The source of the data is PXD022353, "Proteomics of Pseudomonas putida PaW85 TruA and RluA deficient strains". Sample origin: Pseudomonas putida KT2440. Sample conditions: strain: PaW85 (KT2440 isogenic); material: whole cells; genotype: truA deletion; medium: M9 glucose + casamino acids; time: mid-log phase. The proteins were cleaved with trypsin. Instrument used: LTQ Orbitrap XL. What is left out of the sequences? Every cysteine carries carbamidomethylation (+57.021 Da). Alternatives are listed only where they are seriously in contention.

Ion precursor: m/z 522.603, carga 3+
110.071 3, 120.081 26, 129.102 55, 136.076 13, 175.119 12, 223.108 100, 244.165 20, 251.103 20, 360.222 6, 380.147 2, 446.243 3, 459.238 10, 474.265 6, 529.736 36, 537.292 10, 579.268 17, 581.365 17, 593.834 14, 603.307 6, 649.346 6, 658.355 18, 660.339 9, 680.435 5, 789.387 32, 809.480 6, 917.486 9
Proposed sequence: SYELGVKWEALDR (0.99)
Theoretical neutral mass: 1564.7886 Da; Protein: Metal-pseudopaline receptor CntO (PP_3155, Q88I46); Residues: 516-528; Protein's organism: Pseudomonas putida; Neutral mass: 1564.787 Da; Order taken from the database: S1-Y2, G5-V6, A10-D12
Annotated peaks: a2 (223.108), y6 (789.387), b2 (251.103), y11^2+ (658.355), y10^2+ (593.834), imm(Y) (136.076), y1 (175.119), y9^2+ (537.292), y7^2+ (459.238), y7 (917.486), y5 (603.307), y11-H2O^2+ (649.346), y4 (474.265), b3 (380.147)